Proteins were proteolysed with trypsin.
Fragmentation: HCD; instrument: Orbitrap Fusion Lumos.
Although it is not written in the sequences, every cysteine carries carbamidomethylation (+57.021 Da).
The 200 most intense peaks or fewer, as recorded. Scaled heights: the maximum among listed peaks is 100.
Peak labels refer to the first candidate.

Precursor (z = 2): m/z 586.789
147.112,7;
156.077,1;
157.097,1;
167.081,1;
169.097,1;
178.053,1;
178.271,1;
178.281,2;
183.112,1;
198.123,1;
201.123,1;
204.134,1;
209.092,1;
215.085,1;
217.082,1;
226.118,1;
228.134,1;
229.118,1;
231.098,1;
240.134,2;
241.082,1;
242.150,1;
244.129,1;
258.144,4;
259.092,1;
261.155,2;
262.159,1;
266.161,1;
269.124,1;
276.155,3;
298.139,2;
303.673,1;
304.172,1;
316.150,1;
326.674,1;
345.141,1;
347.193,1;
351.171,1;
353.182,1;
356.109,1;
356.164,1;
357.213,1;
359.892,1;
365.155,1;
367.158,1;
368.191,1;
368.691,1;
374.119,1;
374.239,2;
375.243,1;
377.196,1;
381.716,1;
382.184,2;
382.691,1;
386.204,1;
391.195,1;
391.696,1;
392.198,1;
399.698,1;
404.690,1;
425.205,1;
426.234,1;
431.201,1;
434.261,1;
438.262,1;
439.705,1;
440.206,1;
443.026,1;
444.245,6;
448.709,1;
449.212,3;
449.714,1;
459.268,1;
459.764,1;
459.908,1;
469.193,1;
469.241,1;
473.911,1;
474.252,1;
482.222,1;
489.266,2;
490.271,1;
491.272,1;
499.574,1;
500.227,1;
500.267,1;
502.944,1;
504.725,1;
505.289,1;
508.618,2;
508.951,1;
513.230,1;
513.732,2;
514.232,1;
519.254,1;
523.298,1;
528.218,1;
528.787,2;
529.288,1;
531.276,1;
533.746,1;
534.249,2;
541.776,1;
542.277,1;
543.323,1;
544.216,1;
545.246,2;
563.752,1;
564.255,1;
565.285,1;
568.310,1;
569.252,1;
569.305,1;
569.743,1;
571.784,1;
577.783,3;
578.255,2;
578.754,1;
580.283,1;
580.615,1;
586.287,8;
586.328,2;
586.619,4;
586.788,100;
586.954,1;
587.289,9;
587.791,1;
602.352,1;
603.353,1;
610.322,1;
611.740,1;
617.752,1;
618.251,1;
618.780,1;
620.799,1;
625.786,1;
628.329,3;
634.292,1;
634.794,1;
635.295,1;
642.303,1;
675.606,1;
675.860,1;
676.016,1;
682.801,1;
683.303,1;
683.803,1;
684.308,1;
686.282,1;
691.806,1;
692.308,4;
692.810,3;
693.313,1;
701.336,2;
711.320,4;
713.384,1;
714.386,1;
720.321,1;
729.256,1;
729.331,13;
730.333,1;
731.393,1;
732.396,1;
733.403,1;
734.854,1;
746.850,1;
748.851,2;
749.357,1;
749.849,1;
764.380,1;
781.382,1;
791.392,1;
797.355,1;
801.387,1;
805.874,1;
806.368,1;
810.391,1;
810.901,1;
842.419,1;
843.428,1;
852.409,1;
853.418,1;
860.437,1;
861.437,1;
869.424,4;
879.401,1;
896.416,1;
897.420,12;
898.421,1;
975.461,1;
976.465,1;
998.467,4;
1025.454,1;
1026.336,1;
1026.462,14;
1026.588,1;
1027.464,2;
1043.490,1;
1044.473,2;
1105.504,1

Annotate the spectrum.
y1 = 147.112 | y2 = 276.155 | y3 = 347.193 | y4 = 444.245 | y5 = 531.276 | y6 = 628.329 | y7 = 791.392 | y8²⁺ = 474.252 | b3 = 382.184 | b4 = 545.246 | b5 = 642.303 | b6 = 729.331 | b8 = 897.420 | b8²⁺ = 449.212 | b9 = 1026.462 | b9²⁺ = 513.732 | y2-H2O = 258.144 | y4-H2O = 426.234 | y6-H2O = 610.322 | b3-NH3 = 365.155 | b4-NH3 = 528.218 | b6-H2O = 711.320 | b6-H2O²⁺ = 356.164 | b7-H2O²⁺ = 404.690 | b8-H2O²⁺ = 440.206 | b9-H2O²⁺ = 504.725 | a6 = 701.336 | a8 = 869.424 | a9 = 998.467 | p-H2O²⁺ = 577.783 | p²⁺ = 586.788 | internal PA = 169.097 | internal PAE = 298.139 | internal PSPA = 353.182 | internal PSPAE = 482.222 | b8²⁺ M+1 = 449.714 | b9²⁺ M+1 = 514.232 | p²⁺ M+1 = 587.289 | p²⁺ M+2 = 587.791 | b6 M+1 = 730.333 | b8 M+1 = 898.421 | b9 M+1 = 1027.464

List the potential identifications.
1. (-17.03)-QNRYPSPAEK, secure, 99%
Probable co-eluting peptide: HKKEEEDEELDLNK, 3+, precursor 585.95. Ions: y2 = 261.155 | b2 = 266.161 | y3 = 374.239 | y4 = 489.266 | b4 = 523.298 | y5 = 602.352 | y6 = 731.393 | b6 = 781.382 | y7 = 860.437 | y8 = 975.461 | b8 = 1025.454